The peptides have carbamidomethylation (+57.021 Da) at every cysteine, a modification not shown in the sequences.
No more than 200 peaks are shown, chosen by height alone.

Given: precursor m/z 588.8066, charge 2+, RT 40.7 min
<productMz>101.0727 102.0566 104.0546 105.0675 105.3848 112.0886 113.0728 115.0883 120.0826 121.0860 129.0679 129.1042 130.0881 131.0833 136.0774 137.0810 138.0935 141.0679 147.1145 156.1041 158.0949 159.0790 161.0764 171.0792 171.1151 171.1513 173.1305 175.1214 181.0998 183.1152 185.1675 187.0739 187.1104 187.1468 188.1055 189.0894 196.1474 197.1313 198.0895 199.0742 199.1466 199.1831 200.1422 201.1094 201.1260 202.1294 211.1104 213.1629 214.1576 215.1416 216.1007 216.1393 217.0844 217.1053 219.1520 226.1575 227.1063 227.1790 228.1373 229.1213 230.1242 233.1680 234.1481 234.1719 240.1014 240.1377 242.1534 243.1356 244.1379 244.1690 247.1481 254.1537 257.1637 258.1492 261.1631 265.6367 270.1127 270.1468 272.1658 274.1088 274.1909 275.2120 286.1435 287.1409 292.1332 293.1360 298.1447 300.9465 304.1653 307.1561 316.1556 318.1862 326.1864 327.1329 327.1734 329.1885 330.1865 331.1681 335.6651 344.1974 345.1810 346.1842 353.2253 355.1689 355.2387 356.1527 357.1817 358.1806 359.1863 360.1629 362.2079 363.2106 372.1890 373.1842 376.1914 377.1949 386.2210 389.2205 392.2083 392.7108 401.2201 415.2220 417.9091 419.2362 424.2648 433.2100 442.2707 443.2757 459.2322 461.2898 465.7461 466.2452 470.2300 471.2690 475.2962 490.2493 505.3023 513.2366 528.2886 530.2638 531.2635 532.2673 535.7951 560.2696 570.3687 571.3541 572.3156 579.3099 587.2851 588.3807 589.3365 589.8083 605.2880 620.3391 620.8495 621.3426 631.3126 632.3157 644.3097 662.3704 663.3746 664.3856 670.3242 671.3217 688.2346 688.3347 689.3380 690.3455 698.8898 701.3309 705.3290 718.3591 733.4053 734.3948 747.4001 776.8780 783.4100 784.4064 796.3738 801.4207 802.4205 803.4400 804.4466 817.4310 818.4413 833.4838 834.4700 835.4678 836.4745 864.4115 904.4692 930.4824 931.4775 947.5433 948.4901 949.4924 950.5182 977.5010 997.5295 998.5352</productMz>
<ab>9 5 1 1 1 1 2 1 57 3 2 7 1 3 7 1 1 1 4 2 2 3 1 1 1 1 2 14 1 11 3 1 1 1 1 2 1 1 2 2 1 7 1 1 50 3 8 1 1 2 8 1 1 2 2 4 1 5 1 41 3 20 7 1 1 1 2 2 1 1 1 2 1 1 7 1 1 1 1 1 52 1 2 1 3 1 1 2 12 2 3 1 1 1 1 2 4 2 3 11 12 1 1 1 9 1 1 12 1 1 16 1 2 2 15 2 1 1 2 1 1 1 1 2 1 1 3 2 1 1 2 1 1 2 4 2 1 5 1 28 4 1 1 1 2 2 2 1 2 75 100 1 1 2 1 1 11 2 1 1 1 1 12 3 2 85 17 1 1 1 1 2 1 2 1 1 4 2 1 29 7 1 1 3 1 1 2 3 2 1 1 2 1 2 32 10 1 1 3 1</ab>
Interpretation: EVFLGTPEER - secure
Modifications: none
Chemical formula: C52H81N13O18
Calculated monoisotopic mass: 1175.5823 Da
Explained intensity: 52%
Cleavages seen: 8 of 9
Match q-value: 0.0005
Neutral mass: 1175.599 Da
Ion assignments: y(6) 688.3347 | immonium F 120.0826 | a(2) 201.1260 | b(2) 229.1213 | y(8) 948.4901 | y(7) 801.4207 | y(4) 530.2638 | int(FL-CO) 233.1680 | y(6) M+1 689.3380 | b(3) 376.1914 | y(1) 175.1214 | y(6)-H2O 670.3242 | y(2) 304.1653 | b(3)-H2O 358.1806 | y(5) 631.3126 | y(8) M+1 949.4924 | b(2)-H2O 211.1104 | y(7) M+1 802.4205 | int(FL) 261.1631 | a(1) 102.0566 | y(4)-NH3 513.2366 | y(7)-H2O 783.4100 | y(4) M+1 531.2635 | int(GT) 159.0790 | y(6)-H2O M+1 671.3217 | b(2) M+1 230.1242 | int(GT-CO) 131.0833 | a(2) M+1 202.1294 | immonium F M+1 121.0860 | y(6)-H2O²⁺ 335.6651 | y(8)-H2O 930.4824 | y(8)-H2O²⁺ 465.7461 | y(7)-H2O²⁺ 392.2083 | int(LGT-H2O) 254.1537 | b(4)-H2O 471.2690 | y(5)-H2O²⁺ 307.1561 | y(1)-NH3 158.0949 | int(VF-CO) 219.1520 | y(7)-H2O M+1 784.4064 | b(3) M+1 377.1949 | y(5) M+1 632.3157 | int(FLGT) 419.2362 | int(FLG) 318.1862 | y(8)-H2O M+1 931.4775 | int(FL-CO) M+1 234.1719 | int(VF) 247.1481 | y(2)-NH3 287.1409 | int(LGT) 272.1658 | b(3)-H2O M+1 359.1863 | int(GT-H2O) 141.0679 | int(PE) 227.1063 | y(6) M+2 690.3455 | int(LG) 171.1151 | int(PEE) 356.1527 | y(7)-H2O²⁺ M+1 392.7108 | b(5)-H2O 528.2886 | y(3) 433.2100 | immonium R-NH3 112.0886 | y(8)-H2O²⁺ M+1 466.2452 | y(4) M+2 532.2673

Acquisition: The sample: material: bacterial cells; medium: meat simulation medium; time: exponential growth phase. Proteins were proteolysed with trypsin. Fragmentation by HCD; spectra measured on Q Exactive HF-X.